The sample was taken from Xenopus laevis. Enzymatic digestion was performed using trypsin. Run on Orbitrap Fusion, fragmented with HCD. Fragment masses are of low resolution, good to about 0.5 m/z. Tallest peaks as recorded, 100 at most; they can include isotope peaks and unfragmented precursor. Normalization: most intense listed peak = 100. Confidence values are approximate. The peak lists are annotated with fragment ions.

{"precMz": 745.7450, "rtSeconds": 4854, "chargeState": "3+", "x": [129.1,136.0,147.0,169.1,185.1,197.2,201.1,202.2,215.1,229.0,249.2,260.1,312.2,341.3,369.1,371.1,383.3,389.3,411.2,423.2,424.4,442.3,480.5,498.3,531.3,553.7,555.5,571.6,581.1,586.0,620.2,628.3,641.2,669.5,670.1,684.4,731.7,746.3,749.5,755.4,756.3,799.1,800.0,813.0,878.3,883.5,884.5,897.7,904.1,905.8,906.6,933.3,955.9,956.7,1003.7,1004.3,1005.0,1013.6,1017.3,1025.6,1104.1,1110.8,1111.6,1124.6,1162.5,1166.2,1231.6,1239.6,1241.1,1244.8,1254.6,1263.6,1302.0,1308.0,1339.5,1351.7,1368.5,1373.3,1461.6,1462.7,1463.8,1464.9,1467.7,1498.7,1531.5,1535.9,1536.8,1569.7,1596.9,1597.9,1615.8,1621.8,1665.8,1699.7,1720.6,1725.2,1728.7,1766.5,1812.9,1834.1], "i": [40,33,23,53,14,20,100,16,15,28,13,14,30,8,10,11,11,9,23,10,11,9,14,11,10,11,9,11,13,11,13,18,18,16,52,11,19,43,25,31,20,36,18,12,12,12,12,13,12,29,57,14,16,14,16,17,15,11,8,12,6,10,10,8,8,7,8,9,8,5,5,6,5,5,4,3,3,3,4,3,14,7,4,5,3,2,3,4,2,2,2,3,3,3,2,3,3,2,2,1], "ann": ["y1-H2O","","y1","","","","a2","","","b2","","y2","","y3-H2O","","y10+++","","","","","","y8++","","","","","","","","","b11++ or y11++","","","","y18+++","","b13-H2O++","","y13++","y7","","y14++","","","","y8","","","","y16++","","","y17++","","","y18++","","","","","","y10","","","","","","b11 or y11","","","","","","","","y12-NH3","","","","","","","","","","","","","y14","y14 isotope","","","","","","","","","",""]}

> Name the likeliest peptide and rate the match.
1) DIPVDVVEEENIKPEGLVIK (prob. 99%)

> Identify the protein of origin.
Symplekin (sympk, Q7ZYV9), residues 459 to 478.